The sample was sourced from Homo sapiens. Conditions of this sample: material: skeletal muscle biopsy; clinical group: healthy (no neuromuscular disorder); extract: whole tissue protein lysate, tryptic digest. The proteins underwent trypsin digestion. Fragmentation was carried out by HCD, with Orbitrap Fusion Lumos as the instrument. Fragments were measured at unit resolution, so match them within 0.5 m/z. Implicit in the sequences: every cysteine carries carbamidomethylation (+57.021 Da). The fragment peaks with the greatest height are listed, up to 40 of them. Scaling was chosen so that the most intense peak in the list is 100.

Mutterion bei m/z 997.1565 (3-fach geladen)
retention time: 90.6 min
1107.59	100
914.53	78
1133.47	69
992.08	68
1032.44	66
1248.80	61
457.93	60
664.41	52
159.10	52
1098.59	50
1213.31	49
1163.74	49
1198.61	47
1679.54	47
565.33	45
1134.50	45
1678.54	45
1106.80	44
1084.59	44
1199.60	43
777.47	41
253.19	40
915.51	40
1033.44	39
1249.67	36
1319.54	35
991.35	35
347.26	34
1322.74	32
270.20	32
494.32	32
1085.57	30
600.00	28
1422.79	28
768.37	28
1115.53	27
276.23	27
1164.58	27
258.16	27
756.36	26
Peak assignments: y2 +EK (276.23), y3 +A (347.26), y4 +F (494.32), y5 +A (565.33), y6 +V (664.41), y7 +I (777.47), y8 +H (914.53), y8^2 (457.93), y10 +GI (1084.59), y11 +N (1198.61), y11^2 (600.00), b2 +LR (270.20), b6 (756.36), b8 +FE (1032.44), b9 +T (1133.47), b10 +W (1319.54), b13 +EDD (1678.54), b18^2 (1106.80), b19^2 +I (1163.74), b20^2 +V (1213.31), b21^2 +A (1248.80), y2-18 (258.16), b9-18 (1115.53), parent-18^3 (991.35), imm(W) (159.10), y8 isotope (915.51), b8 isotope (1033.44), y10 isotope (1085.57), b9 isotope (1134.50), y11 isotope (1199.60), b13 isotope (1679.54)
Peptide matches:
* LRPEEMFETWEDDLNGIHIVAFAEK [almost certain, 99%]
Calculated monoisotopic mass: 2988.4328 Da
Mass error: +5.0 ppm
Cleavages seen: 15 of 24
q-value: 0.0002
Species: Homo sapiens
Measured neutral mass: 2988.448 Da
Stretches of unproven order: L1-R2, P3-M6, F7-E8, E11-D13, G16-I17, E24-K25